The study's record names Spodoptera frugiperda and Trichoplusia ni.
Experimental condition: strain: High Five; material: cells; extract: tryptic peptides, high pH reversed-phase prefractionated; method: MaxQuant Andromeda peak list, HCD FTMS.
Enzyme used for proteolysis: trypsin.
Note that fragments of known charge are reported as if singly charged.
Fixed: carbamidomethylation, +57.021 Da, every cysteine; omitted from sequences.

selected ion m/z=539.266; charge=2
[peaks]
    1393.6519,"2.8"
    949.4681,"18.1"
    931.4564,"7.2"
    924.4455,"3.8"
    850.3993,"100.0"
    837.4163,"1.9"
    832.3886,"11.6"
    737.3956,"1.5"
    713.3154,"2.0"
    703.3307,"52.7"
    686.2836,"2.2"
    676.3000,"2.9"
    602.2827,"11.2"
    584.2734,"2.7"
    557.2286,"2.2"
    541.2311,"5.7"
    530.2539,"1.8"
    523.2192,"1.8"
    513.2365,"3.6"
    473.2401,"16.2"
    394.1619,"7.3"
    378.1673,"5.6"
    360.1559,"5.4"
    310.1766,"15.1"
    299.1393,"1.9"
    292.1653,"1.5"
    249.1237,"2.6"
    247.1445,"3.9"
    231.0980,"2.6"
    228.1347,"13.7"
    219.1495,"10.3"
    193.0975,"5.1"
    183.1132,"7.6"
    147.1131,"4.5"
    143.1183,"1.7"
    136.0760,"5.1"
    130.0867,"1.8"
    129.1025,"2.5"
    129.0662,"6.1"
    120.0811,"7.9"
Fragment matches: 120.0811 -> immonium F | 129.0662 -> b2 | 129.1025 -> y1-H2O | 130.0867 -> y1-NH3 | 136.0760 -> immonium Y | 147.1131 -> y1 | 219.1495 -> internal VF-CO | 228.1347 -> b3 | 231.0980 -> internal TE | 247.1445 -> internal VF | 249.1237 -> internal FT | 292.1653 -> y2-H2O | 310.1766 -> y2 | 360.1559 -> internal FTE-H2O | 378.1673 -> internal FTE | 394.1619 -> internal TEY | 473.2401 -> y3 | 541.2311 -> internal FTEY | 557.2286 -> internal TEYY | 584.2734 -> y4-H2O | 602.2827 -> y4 | 703.3307 -> y5 | 832.3886 -> y6-H2O | 850.3993 -> y6 | 931.4564 -> y7-H2O | 949.4681 -> y7
First choice: GAVFTEYYK (99%)
Modified residues: none
Formula: C52H72N10O15
Calculated monoisotopic mass: 1076.5179 Da
Protein: Luciferin 4-monooxygenase-like (LOC113493425, A0A7E5VFZ4)
Residues: 384-392
Observed mass: 1076.517 Da
Order not fixed by the main ion series: G1-A2